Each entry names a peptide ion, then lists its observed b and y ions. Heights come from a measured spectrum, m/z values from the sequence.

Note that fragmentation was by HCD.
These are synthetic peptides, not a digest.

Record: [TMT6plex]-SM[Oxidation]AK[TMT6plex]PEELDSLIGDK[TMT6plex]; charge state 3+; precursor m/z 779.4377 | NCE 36
376.276 619 y1
446.770 90 b4²⁺
491.303 140 y2
495.296 20 b5²⁺
548.324 999 y3
559.818 120 b6²⁺
624.339 300 b7²⁺
661.408 659 y4
680.881 110 b8²⁺
722.890 10 y11²⁺
738.394 400 b9²⁺
774.492 150 y5
781.910 300 b10²⁺
838.453 90 b11²⁺
861.524 300 y6
892.533 60 b4
894.995 30 b12²⁺
976.551 240 y7
981.019 20 b14²⁺
1089.635 110 y8
1118.628 10 b6
1218.678 50 y9
1247.671 20 b7
1347.720 10 y10
1444.773 60 y11
1475.782 10 b9

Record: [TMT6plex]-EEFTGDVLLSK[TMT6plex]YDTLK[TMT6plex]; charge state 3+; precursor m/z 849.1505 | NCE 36
359.213 500 b1
376.276 749 y1
488.255 583 b2
489.360 250 y2
590.407 999 y3
613.381 166 y6²⁺
635.324 333 b3
656.897 333 y7²⁺
705.434 333 y4
713.440 250 y8²⁺
736.371 166 b4
769.982 166 y9²⁺
819.516 500 y10²⁺
839.477 250 b11²⁺
868.498 416 y5
905.540 166 y12²⁺
908.420 999 b6
921.008 166 b12²⁺
956.064 166 y13²⁺
978.522 666 b13²⁺
1007.488 416 b7
1029.046 83 b14²⁺
1029.598 250 y14²⁺
1085.588 166 b15²⁺
1094.119 166 y15²⁺
1120.572 333 b8
1225.756 83 y6
1233.656 166 b9
1312.788 166 y7

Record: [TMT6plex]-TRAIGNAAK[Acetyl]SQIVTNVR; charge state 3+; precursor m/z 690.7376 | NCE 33
175.119 190 y1
244.163 40 b2²⁺
274.187 30 y2
279.682 10 b3²⁺
336.224 20 b4²⁺
364.734 10 b5²⁺
388.230 50 y3
415.248 10 y7²⁺
421.756 100 b6²⁺
457.274 190 b7²⁺
489.278 210 y4
492.793 320 b8²⁺
543.817 30 y9²⁺
577.846 759 b9²⁺
588.346 440 y5
621.362 310 b10²⁺
685.391 999 b11²⁺
701.430 390 y6
741.933 300 b12²⁺
791.467 140 b13²⁺
829.489 210 y7
841.991 50 b14²⁺
842.505 70 b6
899.013 70 b15²⁺
913.542 40 b7
916.521 480 y8
948.547 60 b16²⁺
984.579 160 b8
1086.627 130 y9
1154.684 50 b9
1157.664 40 y10
1241.716 20 b10
1369.775 20 b11

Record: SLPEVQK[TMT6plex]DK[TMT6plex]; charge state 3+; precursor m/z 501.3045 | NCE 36
201.123 80 b2
298.176 10 b3
376.276 200 y1
424.784 250 y3²⁺
488.813 579 y4²⁺
491.303 150 y2
538.347 999 y5²⁺
602.869 679 y6²⁺
651.395 789 y7²⁺
848.561 10 y3
976.619 10 y4

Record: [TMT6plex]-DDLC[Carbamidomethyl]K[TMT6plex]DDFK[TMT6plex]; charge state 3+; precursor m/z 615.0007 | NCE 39
345.197 420 b1
376.276 380 y1
460.224 969 b2
523.344 999 y2
545.802 60 b5²⁺
555.832 80 y5²⁺
573.308 160 b3
603.315 400 b6²⁺
635.847 150 y6²⁺
638.371 380 y3
660.829 739 b7²⁺
692.389 290 y7²⁺
733.339 100 b4
734.363 80 b8²⁺
749.902 160 y8²⁺
753.398 160 y4
1320.651 20 b7

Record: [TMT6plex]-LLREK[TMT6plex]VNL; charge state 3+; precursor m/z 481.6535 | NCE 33
132.102 500 y1
246.145 749 y2
306.723 791 b3²⁺
343.254 999 b1
345.213 83 y3
371.245 416 b4²⁺
456.338 833 b2
494.311 250 y6²⁺
550.853 707 y7²⁺
599.408 166 b6²⁺
741.482 83 b4
831.514 166 y5

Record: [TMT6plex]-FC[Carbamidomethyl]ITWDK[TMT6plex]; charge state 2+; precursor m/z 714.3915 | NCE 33
376.276 999 y1
377.239 310 b1
446.260 30 y5²⁺
491.303 180 y2
537.269 340 b2
650.353 240 b3
677.382 230 y3
751.401 210 b4
778.430 320 y4
891.514 100 y5
937.480 50 b5
1051.544 180 y6
1052.507 380 b6

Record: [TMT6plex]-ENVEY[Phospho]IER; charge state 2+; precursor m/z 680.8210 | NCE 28
175.119 999 y1
304.162 100 y2
359.213 370 b1
417.246 50 y3
473.256 130 b2
572.324 130 b3
660.275 140 y4
701.367 200 b4
789.318 40 y5
888.386 50 y6
944.396 80 b5
1002.429 90 y7
1057.480 80 b6
1186.523 210 b7

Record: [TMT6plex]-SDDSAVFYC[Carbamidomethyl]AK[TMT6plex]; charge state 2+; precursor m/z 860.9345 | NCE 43
317.202 170 b1
376.276 380 y1
432.229 470 b2
447.313 270 y2
547.256 999 b3
607.344 260 y3
634.288 549 b4
705.325 839 b5
770.407 190 y4
804.394 470 b6
917.475 170 y5
951.462 180 b7
1016.544 40 y6
1087.581 20 y7
1114.525 50 b8
1174.613 30 y8
1274.556 20 b9
1289.640 10 y9

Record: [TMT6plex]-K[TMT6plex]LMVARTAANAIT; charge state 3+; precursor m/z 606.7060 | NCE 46
120.066 250 y1
233.150 80 y2
294.218 280 b1²⁺
350.760 220 b2²⁺
416.280 440 b3²⁺
465.814 460 b4²⁺
501.333 370 b5²⁺
579.383 100 b6²⁺
587.428 150 b1
629.907 70 b7²⁺
665.426 270 b8²⁺
700.944 380 b9²⁺
757.966 999 b10²⁺
793.484 40 b11²⁺
831.553 90 b3
888.490 20 y9
930.621 70 b4
987.558 20 y10
1001.658 40 b5
1118.599 30 y11
1231.683 30 y12
1514.924 10 b10

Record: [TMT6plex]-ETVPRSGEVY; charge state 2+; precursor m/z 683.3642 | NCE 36
182.081 170 y1
281.150 90 y2
359.213 270 b1
406.745 160 b5²⁺
450.261 50 b6²⁺
460.260 380 b2
478.772 40 b7²⁺
543.293 829 b8²⁺
559.329 999 b3
592.827 180 b9²⁺
710.347 40 y6
807.400 360 y7
906.468 200 y8
1007.516 539 y9
1085.579 60 b8